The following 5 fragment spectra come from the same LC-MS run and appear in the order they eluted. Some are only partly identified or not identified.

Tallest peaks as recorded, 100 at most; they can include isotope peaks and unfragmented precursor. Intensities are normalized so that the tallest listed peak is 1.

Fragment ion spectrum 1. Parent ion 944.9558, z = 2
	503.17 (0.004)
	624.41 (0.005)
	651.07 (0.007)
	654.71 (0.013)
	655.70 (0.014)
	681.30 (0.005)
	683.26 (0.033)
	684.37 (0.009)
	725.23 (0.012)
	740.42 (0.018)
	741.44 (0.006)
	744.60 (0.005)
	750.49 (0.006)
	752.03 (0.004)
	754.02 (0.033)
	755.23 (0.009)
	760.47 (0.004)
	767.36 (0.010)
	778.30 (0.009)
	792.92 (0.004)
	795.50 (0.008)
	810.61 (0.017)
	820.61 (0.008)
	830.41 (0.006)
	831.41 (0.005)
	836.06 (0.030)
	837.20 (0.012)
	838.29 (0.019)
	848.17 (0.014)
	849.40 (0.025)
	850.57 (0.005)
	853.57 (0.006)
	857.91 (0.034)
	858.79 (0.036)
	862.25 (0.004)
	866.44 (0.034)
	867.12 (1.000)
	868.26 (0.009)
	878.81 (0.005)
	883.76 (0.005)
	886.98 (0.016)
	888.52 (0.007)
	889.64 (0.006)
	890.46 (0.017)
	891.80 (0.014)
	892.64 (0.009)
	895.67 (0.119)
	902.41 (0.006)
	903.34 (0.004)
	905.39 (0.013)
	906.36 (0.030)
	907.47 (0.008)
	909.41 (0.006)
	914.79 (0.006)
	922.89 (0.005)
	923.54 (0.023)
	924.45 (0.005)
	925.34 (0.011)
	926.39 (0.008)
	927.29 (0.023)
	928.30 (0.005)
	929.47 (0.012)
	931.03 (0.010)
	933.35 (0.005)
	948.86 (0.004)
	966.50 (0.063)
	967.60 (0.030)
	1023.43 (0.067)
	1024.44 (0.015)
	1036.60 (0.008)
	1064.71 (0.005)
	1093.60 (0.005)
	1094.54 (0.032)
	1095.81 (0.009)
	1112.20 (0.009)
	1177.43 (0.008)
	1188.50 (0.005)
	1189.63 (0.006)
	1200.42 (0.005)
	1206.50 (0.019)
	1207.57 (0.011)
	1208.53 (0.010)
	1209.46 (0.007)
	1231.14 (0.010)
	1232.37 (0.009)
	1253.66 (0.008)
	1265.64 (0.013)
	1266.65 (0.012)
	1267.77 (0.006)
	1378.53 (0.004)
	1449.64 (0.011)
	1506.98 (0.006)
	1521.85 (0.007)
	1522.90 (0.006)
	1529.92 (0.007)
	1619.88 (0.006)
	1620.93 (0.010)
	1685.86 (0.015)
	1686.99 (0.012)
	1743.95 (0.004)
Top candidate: VGP(+15.99)P(+15.99)GPSGNAGP(+15.99)P(+15.99)GPP(+15.99)GP(+15.99)VGK
Reliability: 0.35
Also possible: VGP(+15.99)P(+15.99)GPSGNAGP(+15.99)P(+15.99)GP(+15.99)P(+15.99)GPVGK, probability 0.35
Identified fragments (top candidate):
683.26,y7
684.37,y7 iso1
754.02,y17 2+
849.40,b10-NH3
850.57,b10-NH3 iso1
857.91,y19-H2O 2+
866.44,b10
867.12,y19 2+
895.67,y20 2+
906.36,b11-NH3
907.47,b11-NH3 iso1
923.54,b11
924.45,b11 iso1
966.50,y10
967.60,y10 iso1
1023.43,y11
1024.44,y11 iso1
1094.54,y12

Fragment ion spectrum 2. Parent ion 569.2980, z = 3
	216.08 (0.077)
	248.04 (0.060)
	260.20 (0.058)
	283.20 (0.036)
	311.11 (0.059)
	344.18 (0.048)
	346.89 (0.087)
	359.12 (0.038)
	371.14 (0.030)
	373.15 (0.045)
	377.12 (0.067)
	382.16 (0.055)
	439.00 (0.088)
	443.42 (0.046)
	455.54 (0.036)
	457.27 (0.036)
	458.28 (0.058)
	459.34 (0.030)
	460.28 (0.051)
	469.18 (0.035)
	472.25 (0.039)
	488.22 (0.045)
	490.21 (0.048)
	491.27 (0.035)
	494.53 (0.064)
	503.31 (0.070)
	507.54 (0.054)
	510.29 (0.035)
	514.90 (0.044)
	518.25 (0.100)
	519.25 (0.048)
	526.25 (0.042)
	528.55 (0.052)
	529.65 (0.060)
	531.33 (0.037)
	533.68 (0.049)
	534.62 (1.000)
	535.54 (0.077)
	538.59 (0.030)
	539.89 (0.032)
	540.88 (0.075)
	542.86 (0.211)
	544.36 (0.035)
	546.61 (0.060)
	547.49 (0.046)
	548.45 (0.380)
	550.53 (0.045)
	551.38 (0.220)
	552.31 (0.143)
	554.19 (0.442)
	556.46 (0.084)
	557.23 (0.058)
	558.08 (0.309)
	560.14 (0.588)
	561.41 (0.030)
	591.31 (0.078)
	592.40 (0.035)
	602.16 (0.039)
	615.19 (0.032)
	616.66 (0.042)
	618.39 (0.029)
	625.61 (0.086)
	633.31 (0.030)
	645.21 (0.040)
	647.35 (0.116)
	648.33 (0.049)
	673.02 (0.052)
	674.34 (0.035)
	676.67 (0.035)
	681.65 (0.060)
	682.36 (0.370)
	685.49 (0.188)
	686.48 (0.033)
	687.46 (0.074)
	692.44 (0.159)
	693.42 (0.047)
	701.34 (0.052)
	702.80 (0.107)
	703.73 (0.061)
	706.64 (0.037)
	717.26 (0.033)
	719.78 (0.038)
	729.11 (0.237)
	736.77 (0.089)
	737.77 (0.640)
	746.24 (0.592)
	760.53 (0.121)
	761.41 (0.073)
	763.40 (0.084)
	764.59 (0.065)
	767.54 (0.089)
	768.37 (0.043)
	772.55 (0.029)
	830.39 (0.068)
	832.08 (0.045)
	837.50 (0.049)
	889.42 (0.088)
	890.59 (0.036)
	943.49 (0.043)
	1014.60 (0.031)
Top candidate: SKQLEDELATMQK(+57.02)K
Reliability: 0.65
Also possible: SKQLEDELATMQKK(+57.02), probability 0.05
Identified fragments (top candidate):
216.08,b2
344.18,b3
346.89,y5 2+
439.00,y7 2+
457.27,b4
460.28,y3
558.08,b10 2+
591.31,y4
592.40,y4 iso1
625.61,y10 2+
692.44,y5
693.42,y5 iso1
701.34,b6
746.24,y12 2+
763.40,y6
830.39,b7
943.49,b8
1014.60,b9

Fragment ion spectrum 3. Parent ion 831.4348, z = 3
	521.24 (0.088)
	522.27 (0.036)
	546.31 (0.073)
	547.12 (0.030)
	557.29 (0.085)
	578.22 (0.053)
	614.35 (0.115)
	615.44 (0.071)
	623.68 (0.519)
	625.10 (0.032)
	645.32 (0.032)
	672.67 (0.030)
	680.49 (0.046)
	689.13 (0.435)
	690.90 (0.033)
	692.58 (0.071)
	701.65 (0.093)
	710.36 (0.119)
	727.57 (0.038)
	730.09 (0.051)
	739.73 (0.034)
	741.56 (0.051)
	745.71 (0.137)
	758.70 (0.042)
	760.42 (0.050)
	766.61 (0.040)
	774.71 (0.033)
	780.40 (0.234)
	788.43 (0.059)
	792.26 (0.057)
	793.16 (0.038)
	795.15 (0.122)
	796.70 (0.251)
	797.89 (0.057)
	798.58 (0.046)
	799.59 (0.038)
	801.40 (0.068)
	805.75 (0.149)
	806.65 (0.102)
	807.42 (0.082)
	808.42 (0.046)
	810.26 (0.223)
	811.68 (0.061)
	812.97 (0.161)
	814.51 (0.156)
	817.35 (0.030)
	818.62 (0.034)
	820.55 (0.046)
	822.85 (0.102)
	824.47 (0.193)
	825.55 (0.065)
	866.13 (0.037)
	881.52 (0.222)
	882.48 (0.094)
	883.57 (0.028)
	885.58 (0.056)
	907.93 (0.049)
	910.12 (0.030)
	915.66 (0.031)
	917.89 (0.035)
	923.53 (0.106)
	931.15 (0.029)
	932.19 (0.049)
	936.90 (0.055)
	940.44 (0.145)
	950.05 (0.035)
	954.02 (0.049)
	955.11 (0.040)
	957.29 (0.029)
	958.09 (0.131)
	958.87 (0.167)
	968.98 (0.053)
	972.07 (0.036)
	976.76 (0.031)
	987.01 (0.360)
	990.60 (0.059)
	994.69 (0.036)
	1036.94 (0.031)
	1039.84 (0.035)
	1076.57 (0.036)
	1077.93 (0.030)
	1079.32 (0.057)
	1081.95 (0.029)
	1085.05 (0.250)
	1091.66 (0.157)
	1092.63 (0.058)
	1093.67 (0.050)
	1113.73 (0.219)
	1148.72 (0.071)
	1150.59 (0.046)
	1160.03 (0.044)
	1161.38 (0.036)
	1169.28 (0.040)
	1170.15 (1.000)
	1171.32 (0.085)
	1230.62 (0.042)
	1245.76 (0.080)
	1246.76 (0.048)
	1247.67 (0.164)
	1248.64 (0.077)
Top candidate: GPP(+15.99)GPVGPSGKEGNPGPLGPIGP(+15.99)P(+15.99)GVR
Reliability: 0.60
Also possible: GPPGP(+15.99)VGPSGKEGNPGPLGPIGP(+15.99)P(+15.99)GVR, probability 0.10
Identified fragments (top candidate):
521.24,b6
522.27,b6 iso1
557.29,y5
614.35,y6
623.68,y13 2+
701.65,b16 2+
780.40,y25 3+
801.40,b10-H2O
824.47,y8
825.55,y8 iso1
881.52,y9
882.48,y9 iso1
940.44,b21 2+
958.09,y20 2+
987.01,y21 2+
994.69,y10
1076.57,b12
1085.05,y23 2+
1091.66,y11
1092.63,y11 iso1
1148.72,y12
1245.76,y13
1246.76,y13 iso1
1247.67,b14
1248.64,b14 iso1

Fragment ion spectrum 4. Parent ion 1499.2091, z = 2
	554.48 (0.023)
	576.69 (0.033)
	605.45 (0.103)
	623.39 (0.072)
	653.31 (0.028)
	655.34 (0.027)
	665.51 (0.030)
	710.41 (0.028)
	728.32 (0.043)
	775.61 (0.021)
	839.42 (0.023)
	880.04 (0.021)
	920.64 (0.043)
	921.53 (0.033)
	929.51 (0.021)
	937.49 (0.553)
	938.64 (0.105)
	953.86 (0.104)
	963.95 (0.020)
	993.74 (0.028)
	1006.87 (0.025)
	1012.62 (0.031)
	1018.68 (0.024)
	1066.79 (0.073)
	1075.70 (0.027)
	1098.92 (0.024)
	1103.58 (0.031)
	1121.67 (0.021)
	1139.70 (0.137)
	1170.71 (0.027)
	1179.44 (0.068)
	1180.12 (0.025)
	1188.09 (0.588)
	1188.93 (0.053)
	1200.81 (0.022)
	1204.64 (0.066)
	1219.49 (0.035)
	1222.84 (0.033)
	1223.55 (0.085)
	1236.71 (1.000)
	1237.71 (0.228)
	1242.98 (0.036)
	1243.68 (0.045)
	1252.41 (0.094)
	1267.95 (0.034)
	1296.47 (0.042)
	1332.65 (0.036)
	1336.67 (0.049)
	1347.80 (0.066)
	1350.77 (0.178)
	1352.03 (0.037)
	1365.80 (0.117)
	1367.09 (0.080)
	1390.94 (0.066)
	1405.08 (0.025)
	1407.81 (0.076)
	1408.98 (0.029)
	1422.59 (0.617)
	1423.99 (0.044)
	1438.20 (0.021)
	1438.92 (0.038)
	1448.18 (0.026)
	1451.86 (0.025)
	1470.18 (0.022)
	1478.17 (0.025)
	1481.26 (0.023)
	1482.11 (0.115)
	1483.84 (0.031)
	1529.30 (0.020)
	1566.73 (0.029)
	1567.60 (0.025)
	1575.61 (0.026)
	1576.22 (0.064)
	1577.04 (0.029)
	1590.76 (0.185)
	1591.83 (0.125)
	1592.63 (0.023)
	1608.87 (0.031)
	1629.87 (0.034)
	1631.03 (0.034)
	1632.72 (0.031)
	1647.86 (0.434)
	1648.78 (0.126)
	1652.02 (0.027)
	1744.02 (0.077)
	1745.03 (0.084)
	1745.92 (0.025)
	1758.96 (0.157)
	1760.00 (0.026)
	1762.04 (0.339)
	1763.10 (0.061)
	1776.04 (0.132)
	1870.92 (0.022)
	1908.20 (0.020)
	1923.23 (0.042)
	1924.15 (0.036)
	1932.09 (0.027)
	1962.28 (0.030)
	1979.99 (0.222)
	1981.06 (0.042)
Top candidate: GPP(+15.99)GAVGAP(+15.99)GPQGFQGPAGEP(+15.99)GEPGQTGPAGPR
Reliability: 0.60
Also possible: GPP(+15.99)GAVGAPGP(+15.99)QGFQGPAGEP(+15.99)GEPGQTGPAGPR, probability 0.10
Identified fragments (top candidate):
554.48,y6
605.45,b8-H2O
623.39,b8
655.34,y7
775.61,b10-H2O
920.64,y10-NH3
937.49,y10
938.64,y10 iso1
1018.68,b12
1066.79,y11
1075.70,b13
1188.09,y25 2+
1204.64,b14-H2O
1223.55,y26 2+
1236.71,y13
1237.71,y13 iso1
1252.41,y27 2+
1332.65,b15-H2O
1347.80,y14-H2O
1350.77,b15
1365.80,y14
1407.81,b16
1408.98,b16 iso1
1422.59,y15 or y31 2+
1590.76,y17
1591.83,y17 iso1
1629.87,y18-H2O
1631.03,y18-H2O iso1
1632.72,b19
1647.86,y18
1648.78,y18 iso1
1744.02,b20-H2O
1745.03,b20-H2O iso1
1758.96,y19-NH3
1760.00,y19-NH3 iso1
1762.04,b20
1763.10,b20 iso1
1776.04,y19
1932.09,b22
1979.99,y21
1981.06,y21 iso1

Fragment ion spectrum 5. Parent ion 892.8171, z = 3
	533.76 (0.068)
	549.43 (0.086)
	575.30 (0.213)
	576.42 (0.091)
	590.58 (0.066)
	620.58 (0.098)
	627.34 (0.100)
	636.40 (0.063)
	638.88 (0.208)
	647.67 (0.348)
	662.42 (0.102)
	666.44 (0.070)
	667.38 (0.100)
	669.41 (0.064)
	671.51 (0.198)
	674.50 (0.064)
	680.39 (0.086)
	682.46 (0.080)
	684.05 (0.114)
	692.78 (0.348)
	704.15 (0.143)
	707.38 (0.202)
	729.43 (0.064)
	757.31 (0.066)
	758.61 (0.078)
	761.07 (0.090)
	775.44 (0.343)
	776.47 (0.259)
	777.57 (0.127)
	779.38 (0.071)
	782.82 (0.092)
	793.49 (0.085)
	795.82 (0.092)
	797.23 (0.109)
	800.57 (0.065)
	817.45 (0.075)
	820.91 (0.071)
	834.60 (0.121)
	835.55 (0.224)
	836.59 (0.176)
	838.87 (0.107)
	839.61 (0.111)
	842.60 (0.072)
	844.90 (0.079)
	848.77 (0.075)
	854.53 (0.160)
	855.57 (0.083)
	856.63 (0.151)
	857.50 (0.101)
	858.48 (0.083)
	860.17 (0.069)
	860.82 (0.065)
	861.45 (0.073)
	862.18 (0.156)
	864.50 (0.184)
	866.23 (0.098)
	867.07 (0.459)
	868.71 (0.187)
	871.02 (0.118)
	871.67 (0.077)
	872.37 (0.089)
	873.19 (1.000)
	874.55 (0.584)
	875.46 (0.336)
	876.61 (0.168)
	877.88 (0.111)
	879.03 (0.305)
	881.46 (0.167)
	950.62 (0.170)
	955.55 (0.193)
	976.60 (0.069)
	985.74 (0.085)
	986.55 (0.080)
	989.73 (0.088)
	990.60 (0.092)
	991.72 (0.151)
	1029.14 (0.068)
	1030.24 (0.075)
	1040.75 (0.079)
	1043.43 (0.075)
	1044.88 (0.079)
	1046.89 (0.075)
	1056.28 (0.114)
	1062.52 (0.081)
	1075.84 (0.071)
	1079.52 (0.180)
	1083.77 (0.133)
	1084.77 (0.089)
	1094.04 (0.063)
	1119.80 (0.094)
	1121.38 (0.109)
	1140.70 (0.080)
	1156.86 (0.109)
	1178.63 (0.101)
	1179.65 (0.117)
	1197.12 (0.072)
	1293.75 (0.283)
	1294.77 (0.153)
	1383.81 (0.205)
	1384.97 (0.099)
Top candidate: KLLEGEESR(+0.98)INLPIQTFSALNFR
Reliability: 0.85
Elemental formula: C120H194N32O37 | Calculated monoisotopic mass: 2675.4283 Da | Stretches of unproven order: K1-R9, P13-Q15, N21-R23
Identified fragments:
549.43,y4
647.67,y11 2+
692.78,b12 2+
704.15,y12 2+
707.38,y6
761.07,y13 2+
817.45,y14 2+
854.53,y7
855.57,y7 iso1
861.45,b15 2+
955.55,y8
976.60,b17-H2O 2+
985.74,b17 2+
1029.14,b18 2+
1121.38,b20 2+
1178.63,y10-H2O or b21 2+
1179.65,y10-NH3
1293.75,y11
1294.77,y11 iso1
1383.81,b12
1384.97,b12 iso1

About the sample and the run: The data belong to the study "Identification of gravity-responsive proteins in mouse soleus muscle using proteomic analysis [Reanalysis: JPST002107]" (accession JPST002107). The material is from Mus musculus. Proteomic study of mouse soleus muscle under altered gravity (spaceflight, hypergravity and hindlimb unloading) to find gravity-responsive proteins linked to muscle and bone loss. Muscles from male C57BL/6J mice were analysed against matched controls, and soluble and insoluble protein fractions appear to have been measured separately. Experimental condition: strain: C57BL/6J; material: soleus muscle; treatment: hypergravity. The proteins underwent trypsin digestion. Tandem mass spectra were obtained on LTQ Orbitrap Elite. Fragment masses are of low resolution, good to about 0.5 m/z.